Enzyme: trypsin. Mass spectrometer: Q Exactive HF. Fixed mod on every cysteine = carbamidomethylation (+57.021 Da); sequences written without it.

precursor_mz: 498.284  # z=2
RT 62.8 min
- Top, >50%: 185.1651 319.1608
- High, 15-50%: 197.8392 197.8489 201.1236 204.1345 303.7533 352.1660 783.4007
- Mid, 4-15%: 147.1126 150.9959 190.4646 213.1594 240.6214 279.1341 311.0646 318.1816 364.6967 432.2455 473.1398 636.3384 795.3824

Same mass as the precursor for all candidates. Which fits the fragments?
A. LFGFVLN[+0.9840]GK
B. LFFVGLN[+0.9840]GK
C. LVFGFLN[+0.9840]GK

It is C, LVFGFLN[+0.9840]GK. b and y ions matched to peaks: 5 for A, 4 for B and 7 for C.

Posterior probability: 0.99
Marked peaks:
- 185.1651: a2
- 319.1608: y3
- 204.1345: y2
- 783.4007: y7
- 352.1660: int. FGF
- 432.2455: y4
- 213.1594: b2
- 636.3384: y6
- 318.1816: int. GFL
- 147.1126: y1